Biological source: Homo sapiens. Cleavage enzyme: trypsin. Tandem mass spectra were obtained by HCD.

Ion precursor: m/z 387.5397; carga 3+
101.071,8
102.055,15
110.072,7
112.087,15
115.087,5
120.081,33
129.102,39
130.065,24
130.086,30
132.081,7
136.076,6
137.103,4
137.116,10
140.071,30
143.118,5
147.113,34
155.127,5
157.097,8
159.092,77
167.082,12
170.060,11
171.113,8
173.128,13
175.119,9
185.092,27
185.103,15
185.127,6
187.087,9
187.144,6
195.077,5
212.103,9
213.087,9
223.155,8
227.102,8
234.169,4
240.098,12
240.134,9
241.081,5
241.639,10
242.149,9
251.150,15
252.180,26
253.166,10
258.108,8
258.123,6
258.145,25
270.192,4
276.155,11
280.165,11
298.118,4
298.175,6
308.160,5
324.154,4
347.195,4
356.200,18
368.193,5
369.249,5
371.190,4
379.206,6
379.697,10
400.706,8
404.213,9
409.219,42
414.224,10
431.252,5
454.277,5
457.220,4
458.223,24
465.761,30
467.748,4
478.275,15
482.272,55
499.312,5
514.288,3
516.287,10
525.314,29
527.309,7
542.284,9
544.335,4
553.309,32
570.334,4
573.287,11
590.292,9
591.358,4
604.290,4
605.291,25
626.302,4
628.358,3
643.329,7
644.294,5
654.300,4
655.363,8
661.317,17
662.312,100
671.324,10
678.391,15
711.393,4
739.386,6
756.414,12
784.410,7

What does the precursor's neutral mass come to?
Taking the proton mass 1.00728 off the m/z and then multiplying by 3 gives 1159.597 Da.

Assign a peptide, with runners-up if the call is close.
ETLRAWQEK, probability 0.99

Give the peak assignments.
101.071 = imm. Q, 102.055 = a1, 112.087 = imm. R-NH3, 129.102 = y1-H2O, 130.086 = y1-NH3, 147.113 = y1, 159.092 = imm. W, 213.087 = b2-H2O, 241.639 = b4-H2O²⁺, 258.145 = y2-H2O, 276.155 = y2, 379.206 = b6²⁺, 400.706 = y6-NH3²⁺, 404.213 = y3, 409.219 = y6²⁺, 414.224 = internal RAW, 465.761 = y7²⁺, 482.272 = b4-H2O, 516.287 = y8²⁺, 527.309 = internal LRAW, 542.284 = internal RAWQ, 553.309 = b5-H2O, 590.292 = y4, 739.386 = b6-H2O